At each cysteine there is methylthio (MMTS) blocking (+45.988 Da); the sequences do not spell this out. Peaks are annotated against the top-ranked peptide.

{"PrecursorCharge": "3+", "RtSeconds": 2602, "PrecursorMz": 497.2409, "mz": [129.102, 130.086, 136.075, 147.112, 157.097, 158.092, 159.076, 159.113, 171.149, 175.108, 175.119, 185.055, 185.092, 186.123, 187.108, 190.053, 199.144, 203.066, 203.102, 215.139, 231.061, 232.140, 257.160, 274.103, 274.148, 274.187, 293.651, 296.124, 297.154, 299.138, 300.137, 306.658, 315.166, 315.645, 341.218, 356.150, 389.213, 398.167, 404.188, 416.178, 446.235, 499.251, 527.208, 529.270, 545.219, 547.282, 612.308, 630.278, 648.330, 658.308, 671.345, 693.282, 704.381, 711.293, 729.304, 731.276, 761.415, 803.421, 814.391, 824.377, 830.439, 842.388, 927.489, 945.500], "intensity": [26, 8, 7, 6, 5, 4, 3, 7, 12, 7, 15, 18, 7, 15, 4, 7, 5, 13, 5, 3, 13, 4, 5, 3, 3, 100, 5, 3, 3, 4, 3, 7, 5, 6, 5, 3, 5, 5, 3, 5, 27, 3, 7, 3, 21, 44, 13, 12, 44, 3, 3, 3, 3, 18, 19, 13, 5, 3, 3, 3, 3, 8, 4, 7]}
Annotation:
int. PS-28: 157.097
y1-17: 158.092
int. TG: 159.076
int. TT-28: 175.108
y1: 175.119
int. PS: 185.092
int. GK: 186.123
a2: 203.066
int. TT: 203.102
int. LT: 215.139
b2: 231.061
y2-17: 257.160
int. TGD: 274.103
y5^2+: 274.148
y2: 274.187
int. GKE-18: 297.154
int. GKE: 315.166
b7-18^2+: 356.150
y3: 389.213
b4-18: 398.167
b4: 416.178
y4: 446.235
b5-18: 527.208
y5-18: 529.270
b5: 545.219
y5: 547.282
y6: 648.330
b13^2+: 658.308
b7-18: 711.293
b7: 729.304
y7: 761.415
a8: 814.391
b8-18: 824.377
y8-18: 830.439
b8: 842.388
y9-18: 927.489
y9: 945.500
Potential peptides:
1. DDGKEPSLTTGDVR | 0.99
Mods: none
Chemical formula: C60H100N18O26
Matched intensity: 70%
Cleavages seen: 10 of 13
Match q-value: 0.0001
Protein match: Uncharacterized protein (AXG93_163s1270, A0A176VCA7)
Location: 115-128
Taxon: Marchantia polymorpha
Observed mass: 1488.701 Da

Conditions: This one is from Marchantia polymorpha. Digestion protease: trypsin. For these measurements the instrument was Orbitrap Exploris 480 and fragmentation was done by HCD.